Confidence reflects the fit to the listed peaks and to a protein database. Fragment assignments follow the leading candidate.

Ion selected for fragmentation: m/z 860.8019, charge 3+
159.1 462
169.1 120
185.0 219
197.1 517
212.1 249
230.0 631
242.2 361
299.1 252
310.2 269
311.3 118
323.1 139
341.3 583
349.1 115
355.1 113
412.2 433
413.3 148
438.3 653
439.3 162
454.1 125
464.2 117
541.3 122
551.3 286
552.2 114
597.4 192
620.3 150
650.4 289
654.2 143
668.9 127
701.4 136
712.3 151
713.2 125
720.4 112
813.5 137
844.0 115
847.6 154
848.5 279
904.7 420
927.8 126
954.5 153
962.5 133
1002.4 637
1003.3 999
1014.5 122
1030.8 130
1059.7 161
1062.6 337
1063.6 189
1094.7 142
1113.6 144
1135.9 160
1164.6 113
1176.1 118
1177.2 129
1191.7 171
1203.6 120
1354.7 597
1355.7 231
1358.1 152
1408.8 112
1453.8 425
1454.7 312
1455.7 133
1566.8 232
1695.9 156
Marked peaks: 212.1 y(2) +GK(+8.01), 341.3 y(3) +E, 597.4 y(5) +QQ, 299.1 y(5) 2+, 712.3 y(6) +D, 848.5 y(7) +K(+8.01), 1062.6 y(9) +TL, 1191.7 y(10) +E, 1354.7 y(11) +Y, 1453.8 y(12) +V, 1566.8 y(13) +I, 904.7 y(15) 2+ +IQ, 1002.4 y(17) 2+ +PV, 159.1 b(2) +TG, 230.0 b(3) +A, 464.2 b(5) +FS, 1014.5 b(10), 323.1 y(3)-H2O, 668.9 y(17) 3+ or y(11)-H2O 2+, 1176.1 y(20) 2+ or b(21)-H2O 2+, 1063.6 y(9) 13C, 1355.7 y(11) 13C, 1454.7 y(12) 13C
Proposed peptides:
1) TGAFSIPVIQIVYETLK(+8.01)DQQEGK(+8.01) (confidence 0.99)
Calculated monoisotopic mass: 2579.3818 Da; Mass error: +0.8 ppm; Cleavages seen: 15 of 22; From protein: ATP-dependent RNA helicase DDX1 (DDX1, Q92499); Protein's organism: Homo sapiens; Measured neutral mass: 2579.384 Da

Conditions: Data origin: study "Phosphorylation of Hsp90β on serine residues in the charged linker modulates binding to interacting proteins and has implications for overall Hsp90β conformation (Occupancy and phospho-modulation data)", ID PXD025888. Sample source (organism): Homo sapiens. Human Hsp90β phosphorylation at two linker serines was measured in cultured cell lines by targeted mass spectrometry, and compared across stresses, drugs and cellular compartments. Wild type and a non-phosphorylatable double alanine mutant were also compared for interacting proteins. Instrument of acquisition: Orbitrap Fusion. MS2 resolution: low (0.5 m/z tolerance).